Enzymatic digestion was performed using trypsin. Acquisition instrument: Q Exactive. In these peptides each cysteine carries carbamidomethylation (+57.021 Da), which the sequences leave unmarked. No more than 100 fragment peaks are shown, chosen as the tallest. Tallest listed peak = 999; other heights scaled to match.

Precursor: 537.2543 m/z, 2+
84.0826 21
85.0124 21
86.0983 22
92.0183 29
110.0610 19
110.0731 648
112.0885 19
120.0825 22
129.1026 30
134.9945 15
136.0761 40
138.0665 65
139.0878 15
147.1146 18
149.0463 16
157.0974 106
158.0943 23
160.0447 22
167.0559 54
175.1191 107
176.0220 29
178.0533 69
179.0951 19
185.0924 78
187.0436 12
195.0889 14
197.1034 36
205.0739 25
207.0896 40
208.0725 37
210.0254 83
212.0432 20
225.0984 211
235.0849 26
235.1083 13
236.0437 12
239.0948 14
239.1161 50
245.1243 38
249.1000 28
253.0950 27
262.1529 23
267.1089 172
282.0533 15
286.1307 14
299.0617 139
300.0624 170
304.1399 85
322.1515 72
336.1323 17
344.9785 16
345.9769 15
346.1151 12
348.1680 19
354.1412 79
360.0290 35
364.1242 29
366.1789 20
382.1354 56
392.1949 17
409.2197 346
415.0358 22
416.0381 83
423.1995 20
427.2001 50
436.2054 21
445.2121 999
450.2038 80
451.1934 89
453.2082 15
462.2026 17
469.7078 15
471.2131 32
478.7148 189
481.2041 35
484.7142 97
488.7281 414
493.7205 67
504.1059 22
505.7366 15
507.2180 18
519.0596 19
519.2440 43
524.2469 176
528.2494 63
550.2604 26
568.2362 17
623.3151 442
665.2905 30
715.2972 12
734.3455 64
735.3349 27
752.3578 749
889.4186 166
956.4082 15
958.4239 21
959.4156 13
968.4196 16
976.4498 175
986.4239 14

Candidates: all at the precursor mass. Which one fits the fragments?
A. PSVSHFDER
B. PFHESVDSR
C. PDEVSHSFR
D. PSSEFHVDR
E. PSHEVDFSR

Choose E, PSHEVDFSR. Matched ions (b and y): 7 for A, 6 for B, 6 for C, 7 for D and 16 for E.

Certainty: 0.99
Fragment matches: y1 (175.1191), y2 (262.1529), y3 (409.2197), y4 (524.2469), y5 (623.3151), y6 (752.3578), y7 (889.4186), y7++ (445.2121), y8 (976.4498), y8++ (488.7281), b2 (185.0924), b3 (322.1515), b4 (451.1934), b5 (550.2604), b6 (665.2905), b8++ (450.2038), y1-NH3 (158.0943), y2-NH3 (245.1243), y3-NH3 (392.1949), y4-NH3 (507.2180), y6-H2O (734.3455), y6-NH3 (735.3349), y7-H2O++ (436.2054), y8-NH3 (959.4156), b3-H2O (304.1399), a2 (157.0974), a4 (423.1995), prec-H2O++ (528.2494), int. SH-CO (197.1034), int. SH-H2O (207.0896), int. SH (225.0984), int. FS (235.1083), int. HE-CO (239.1161), int. HE-H2O (249.1000), int. HE (267.1089), int. SHE-H2O (336.1323), int. HEV-H2O (348.1680), int. SHE (354.1412), int. HEV (366.1789), int. SHEV (453.2082), int. HEVD (481.2041), H immonium (110.0731), R-NH3 immonium (112.0885), F immonium (120.0825)